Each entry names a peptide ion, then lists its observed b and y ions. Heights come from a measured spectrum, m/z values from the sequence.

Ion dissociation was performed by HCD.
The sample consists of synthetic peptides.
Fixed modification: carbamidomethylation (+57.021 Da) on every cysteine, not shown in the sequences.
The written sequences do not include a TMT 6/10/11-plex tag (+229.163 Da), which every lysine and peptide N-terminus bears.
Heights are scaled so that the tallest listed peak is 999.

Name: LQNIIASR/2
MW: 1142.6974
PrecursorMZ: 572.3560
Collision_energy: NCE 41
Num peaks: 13
175.119 519 y1
262.151 80 y2
333.188 100 y3
343.254 330 b1
446.272 120 y4
471.313 310 b2
559.356 80 y5
585.356 999 b3
673.399 130 y6
698.440 609 b4
801.458 290 y7
811.524 260 b5
882.561 110 b6

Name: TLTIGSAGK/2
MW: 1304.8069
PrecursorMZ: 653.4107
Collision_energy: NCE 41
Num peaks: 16
331.218 809 b1
376.276 320 y1
433.297 410 y2
444.302 519 b2
504.334 290 y3
545.350 829 b3
591.366 270 y4
648.388 999 y5
658.434 230 b4
715.455 220 b5
761.472 410 y6
802.487 220 b6
862.520 430 y7
873.524 90 b7
930.546 70 b8
975.604 240 y8

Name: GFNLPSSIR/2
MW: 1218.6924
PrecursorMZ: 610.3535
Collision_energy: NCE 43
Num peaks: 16
175.119 839 y1
280.164 10 y5 2+
287.192 230 b1
288.203 120 y2
375.235 60 y3
434.260 230 b2
462.267 40 y4
548.303 999 b3
559.320 270 y5
661.387 569 b4
672.404 80 y6
758.440 20 b5
786.447 50 y7
845.472 70 b6
932.504 70 b7
933.515 60 y8

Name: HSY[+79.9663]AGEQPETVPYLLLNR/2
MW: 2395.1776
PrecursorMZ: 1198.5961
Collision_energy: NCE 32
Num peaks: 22
175.119 230 y1
289.162 100 y2
367.229 579 b1
402.246 140 y3
454.261 230 b2
515.330 140 y4
628.414 80 y5
697.291 140 b3
768.328 170 b4
791.477 50 y6
825.349 60 b5
888.530 999 y7
954.392 340 b6
987.599 160 y8
1082.451 639 b7
1088.646 130 y9
1308.546 120 b9
1314.742 639 y11
1442.800 200 y12
1508.662 190 b11
1628.864 150 y14
1699.901 100 y15

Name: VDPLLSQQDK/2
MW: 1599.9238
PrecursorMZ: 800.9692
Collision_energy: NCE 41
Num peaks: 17
329.239 280 b1
376.276 440 y1
444.266 999 b2
491.303 90 y2
541.318 100 b3
619.361 100 y3
654.402 170 b4
747.420 50 y4
767.486 70 b5
834.452 130 y5
854.518 30 b6
947.536 60 y6
982.577 10 b7
1060.620 10 y7
1157.673 90 y8
1225.663 10 b9
1272.700 10 y9

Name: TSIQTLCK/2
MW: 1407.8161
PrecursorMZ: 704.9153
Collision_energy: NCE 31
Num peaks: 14
331.218 629 b1
376.276 859 y1
418.250 749 b2
531.334 759 b3
536.306 889 y2
649.390 599 y3
659.393 999 b4
750.438 909 y4
760.440 539 b5
873.524 480 b6
878.497 919 y5
991.581 380 y6
1033.555 380 b7
1078.613 819 y7

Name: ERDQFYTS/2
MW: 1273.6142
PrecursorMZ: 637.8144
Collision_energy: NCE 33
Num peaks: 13
207.098 490 y2
359.213 130 b1
370.161 50 y3
379.703 200 b4 2+
453.238 490 b5 2+
515.314 60 b2
534.769 919 b6 2+
585.293 999 b7 2+
630.341 450 b3
645.288 120 y5
905.468 100 b5
916.416 70 y7
1068.531 240 b6

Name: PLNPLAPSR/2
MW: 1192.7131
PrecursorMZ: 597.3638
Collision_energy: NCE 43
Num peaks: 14
175.119 470 y1
262.151 40 y2
327.223 50 b1
359.204 210 y3
430.241 130 y4
440.307 330 b2
543.325 30 y5
554.350 999 b3
640.378 240 y6
651.403 110 b4
754.421 70 y7
764.487 100 b5
835.524 40 b6
867.505 40 y8